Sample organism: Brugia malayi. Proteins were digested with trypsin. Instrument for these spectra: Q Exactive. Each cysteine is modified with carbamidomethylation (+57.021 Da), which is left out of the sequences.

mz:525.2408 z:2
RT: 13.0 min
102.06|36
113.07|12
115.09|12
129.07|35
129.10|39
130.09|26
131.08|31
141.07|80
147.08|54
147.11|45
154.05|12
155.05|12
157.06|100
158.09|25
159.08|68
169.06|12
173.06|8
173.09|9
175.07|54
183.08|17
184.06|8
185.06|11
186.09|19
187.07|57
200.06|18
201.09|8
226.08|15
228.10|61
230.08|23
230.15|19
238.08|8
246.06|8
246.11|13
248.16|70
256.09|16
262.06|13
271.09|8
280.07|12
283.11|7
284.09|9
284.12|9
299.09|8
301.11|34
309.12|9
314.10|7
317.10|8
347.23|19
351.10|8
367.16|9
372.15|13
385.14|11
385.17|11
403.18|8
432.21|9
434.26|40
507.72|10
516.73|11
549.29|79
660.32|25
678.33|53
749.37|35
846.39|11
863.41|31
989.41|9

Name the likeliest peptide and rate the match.
1. ADNAEN(deam)SVTK [very strong]

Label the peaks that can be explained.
{"y1": 147.11, "y2": 248.16, "y3": 347.23, "y4": 434.26, "y5": 549.29, "y6": 678.33, "y7": 749.37, "y8": 863.41, "y8 2+": 432.21, "b2": 187.07, "b3": 301.11, "b4": 372.15, "y1-H2O": 129.10, "y1-NH3": 130.09, "y2-H2O": 230.15, "y6-H2O": 660.32, "y8-NH3": 846.39, "b2-H2O": 169.06, "b3-H2O": 283.11, "b3-NH3": 284.09, "a2": 159.08, "p-NH3 2+": 516.73, "int NA-CO": 158.09, "int AE-CO": 173.09, "int AE-H2O": 183.08, "int NA": 186.09, "int AE": 201.09, "int DN": 230.08, "int N(deam)SVT": 403.18, "E immonium": 102.06}

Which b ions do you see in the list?
b2, b3 and b4.

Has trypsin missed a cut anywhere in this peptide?
Missed sites: 0.

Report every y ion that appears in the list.
y1, y2, y3, y4, y5, y6, y7 and y8.

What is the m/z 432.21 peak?
The ion y8 2+ accounts for m/z 432.21: the last 8 residues (NAENSVTK), charge 2+.